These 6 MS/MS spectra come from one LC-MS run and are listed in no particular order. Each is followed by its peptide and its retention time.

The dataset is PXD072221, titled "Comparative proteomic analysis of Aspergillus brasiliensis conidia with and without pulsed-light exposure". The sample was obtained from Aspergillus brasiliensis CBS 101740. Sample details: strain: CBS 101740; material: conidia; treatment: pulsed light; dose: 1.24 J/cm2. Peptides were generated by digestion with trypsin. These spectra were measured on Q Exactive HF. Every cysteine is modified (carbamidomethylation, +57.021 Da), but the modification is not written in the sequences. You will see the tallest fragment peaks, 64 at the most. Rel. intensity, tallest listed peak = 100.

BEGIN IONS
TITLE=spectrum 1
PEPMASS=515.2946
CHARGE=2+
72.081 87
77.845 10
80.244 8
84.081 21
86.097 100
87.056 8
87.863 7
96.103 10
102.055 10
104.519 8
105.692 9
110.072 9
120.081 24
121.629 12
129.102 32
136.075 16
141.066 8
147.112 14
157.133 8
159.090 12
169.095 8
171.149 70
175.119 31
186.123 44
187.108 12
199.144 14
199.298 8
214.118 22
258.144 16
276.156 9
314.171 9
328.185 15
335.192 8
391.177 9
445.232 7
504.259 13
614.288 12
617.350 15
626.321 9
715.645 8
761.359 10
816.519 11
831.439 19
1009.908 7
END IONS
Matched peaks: 72.081 (immonium V) | 84.081 (immonium K-NH3) | 86.097 (immonium L/I) | 102.055 (immonium E) | 129.102 (y1-H2O) | 147.112 (y1) | 171.149 (a2) | 199.144 (b2) | 258.144 (y2-H2O) | 276.156 (y2) | 314.171 (b3) | 328.185 (internal DVL) | 391.177 (y3) | 504.259 (y4) | 617.350 (y5) | 831.439 (y7)
Possible peptides:
1. VVDVLLDEK: 99%
Elution time: 45.3 minutes

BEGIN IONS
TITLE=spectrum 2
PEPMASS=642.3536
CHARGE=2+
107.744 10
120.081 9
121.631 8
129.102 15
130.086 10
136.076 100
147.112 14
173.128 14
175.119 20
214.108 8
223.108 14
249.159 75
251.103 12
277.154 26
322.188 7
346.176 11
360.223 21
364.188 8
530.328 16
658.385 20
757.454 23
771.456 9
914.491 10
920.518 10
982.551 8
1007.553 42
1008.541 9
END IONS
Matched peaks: 129.102 (y1-H2O) | 130.086 (y1-NH3) | 136.076 (immonium Y) | 147.112 (y1) | 223.108 (internal YS-CO) | 249.159 (a2) | 251.103 (internal YS) | 277.154 (b2) | 346.176 (b3-H2O) | 360.223 (y3) | 364.188 (b3) | 530.328 (y5) | 658.385 (y6) | 757.454 (y7) | 920.518 (y8) | 1007.553 (y9)
Possible peptides:
1. LYSYVQAVNVK: 99%
Elution time: 44.4 minutes

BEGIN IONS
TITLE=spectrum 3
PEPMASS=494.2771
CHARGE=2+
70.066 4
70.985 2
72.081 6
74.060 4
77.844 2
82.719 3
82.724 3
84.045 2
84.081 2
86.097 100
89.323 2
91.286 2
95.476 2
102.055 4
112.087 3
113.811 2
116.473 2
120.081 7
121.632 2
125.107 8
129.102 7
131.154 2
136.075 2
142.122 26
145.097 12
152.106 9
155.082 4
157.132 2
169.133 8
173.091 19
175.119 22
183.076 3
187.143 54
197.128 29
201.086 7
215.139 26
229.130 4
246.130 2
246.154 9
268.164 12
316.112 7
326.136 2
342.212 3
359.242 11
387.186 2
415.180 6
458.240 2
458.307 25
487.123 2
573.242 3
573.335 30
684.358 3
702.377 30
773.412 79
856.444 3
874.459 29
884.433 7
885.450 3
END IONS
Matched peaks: 72.081 (immonium V) | 74.060 (immonium T) | 84.045 (immonium E-H2O) | 86.097 (immonium L/I) | 102.055 (immonium E) | 112.087 (immonium R-NH3) | 145.097 (internal TA-CO) | 155.082 (internal TA-H2O) | 173.091 (internal TA) | 175.119 (y1) | 183.076 (internal AE-H2O) | 187.143 (a2) | 197.128 (b2-H2O) | 201.086 (internal AE) | 215.139 (b2) | 229.130 (y2-NH3) | 246.154 (y2) | 268.164 (b3-H2O) | 316.112 (internal AED) | 342.212 (y3-NH3) | 359.242 (y3) | 415.180 (internal AEDV) | 458.307 (y4) | 573.335 (y5) | 684.358 (y6-H2O) | 702.377 (y6) | 773.412 (y7) | 856.444 (y8-H2O) | 874.459 (y8)
Possible peptides:
1. LTAEDVIAR: 99%
Elution time: 39.6 minutes

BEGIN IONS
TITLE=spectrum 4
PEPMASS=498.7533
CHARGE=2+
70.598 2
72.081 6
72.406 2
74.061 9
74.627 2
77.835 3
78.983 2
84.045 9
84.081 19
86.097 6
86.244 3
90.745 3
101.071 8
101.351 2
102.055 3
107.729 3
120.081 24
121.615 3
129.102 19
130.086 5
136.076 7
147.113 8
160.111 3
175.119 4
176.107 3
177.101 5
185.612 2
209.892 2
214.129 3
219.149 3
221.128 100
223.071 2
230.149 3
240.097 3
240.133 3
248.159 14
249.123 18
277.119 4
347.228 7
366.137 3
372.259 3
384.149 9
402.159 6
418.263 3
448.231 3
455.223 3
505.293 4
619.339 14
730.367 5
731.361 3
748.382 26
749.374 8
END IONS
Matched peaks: 72.081 (immonium V) | 74.061 (a1) | 84.045 (immonium E-H2O) | 84.081 (immonium K-NH3) | 102.055 (immonium E) | 120.081 (immonium F) | 129.102 (y1-H2O) | 130.086 (y1-NH3) | 147.113 (y1) | 221.128 (a2) | 230.149 (y2-H2O) | 248.159 (y2) | 249.123 (b2) | 277.119 (internal FE) | 347.228 (y3) | 402.159 (internal ENSA) | 418.263 (y4) | 448.231 (y8^2) | 505.293 (y5) | 619.339 (y6) | 730.367 (y7-H2O) | 731.361 (y7-NH3) | 748.382 (y7)
Possible peptides:
1. TFENSAVTK: 99%
Elution time: 14.0 minutes

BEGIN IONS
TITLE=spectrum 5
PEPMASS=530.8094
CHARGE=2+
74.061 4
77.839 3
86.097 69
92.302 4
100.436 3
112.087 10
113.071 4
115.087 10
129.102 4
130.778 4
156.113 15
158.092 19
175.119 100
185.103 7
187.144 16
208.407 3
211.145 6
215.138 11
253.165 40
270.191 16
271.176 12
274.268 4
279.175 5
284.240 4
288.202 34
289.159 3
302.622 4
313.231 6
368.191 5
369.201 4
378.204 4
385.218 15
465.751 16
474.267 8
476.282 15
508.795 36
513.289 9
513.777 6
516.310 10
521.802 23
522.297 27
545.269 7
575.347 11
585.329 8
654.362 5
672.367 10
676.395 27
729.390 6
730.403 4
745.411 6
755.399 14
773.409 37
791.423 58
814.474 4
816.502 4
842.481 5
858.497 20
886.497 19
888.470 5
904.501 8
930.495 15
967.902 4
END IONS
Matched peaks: 74.061 (immonium T) | 86.097 (immonium L/I) | 112.087 (immonium R-NH3) | 158.092 (y1-NH3) | 175.119 (y1) | 187.144 (internal TL-CO) | 215.138 (internal TL) | 253.165 (b2-NH3) | 270.191 (b2) | 271.176 (y2-NH3) | 279.175 (y5-H2O^2) | 288.202 (y2) | 368.191 (b3-NH3) | 378.204 (b7-H2O^2) | 385.218 (b3) | 465.751 (y8-NH3^2) | 474.267 (y8^2) | 476.282 (y4) | 521.802 (parent-H2O^2) | 522.297 (parent-NH3^2) | 575.347 (y5) | 585.329 (b5) | 654.362 (b6-H2O) | 672.367 (b6) | 676.395 (y6) | 755.399 (b7-H2O) | 773.409 (b7) | 791.423 (y7) | 858.497 (a8) | 886.497 (b8) | 930.495 (y8-NH3)
Possible peptides:
1. LRDTVSTLR: 99%
Elution time: 15.2 minutes

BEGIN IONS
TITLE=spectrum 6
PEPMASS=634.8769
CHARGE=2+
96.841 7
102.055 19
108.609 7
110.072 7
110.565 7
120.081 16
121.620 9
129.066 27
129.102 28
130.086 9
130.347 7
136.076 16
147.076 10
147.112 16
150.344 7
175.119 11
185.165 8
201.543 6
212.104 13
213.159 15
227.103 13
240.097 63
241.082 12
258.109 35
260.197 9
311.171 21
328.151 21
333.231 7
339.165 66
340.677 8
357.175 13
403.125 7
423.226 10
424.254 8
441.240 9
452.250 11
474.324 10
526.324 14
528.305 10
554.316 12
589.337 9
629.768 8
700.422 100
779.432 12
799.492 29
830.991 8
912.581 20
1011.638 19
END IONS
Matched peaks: 102.055 (a1) | 129.102 (y1-H2O) | 130.086 (y1-NH3) | 147.112 (y1) | 185.165 (internal VL-CO) | 213.159 (internal VL) | 227.103 (internal PE) | 240.097 (b2-H2O) | 241.082 (b2-NH3) | 258.109 (b2) | 260.197 (y2) | 328.151 (internal PET) | 339.165 (b3-H2O) | 357.175 (b3) | 452.250 (b4-H2O) | 474.324 (y4) | 554.316 (internal PETLL) | 700.422 (y6) | 799.492 (y7) | 912.581 (y8) | 1011.638 (y9)
Possible peptides:
1. EQVLVPETLLK: 99%
Elution time: 63.2 minutes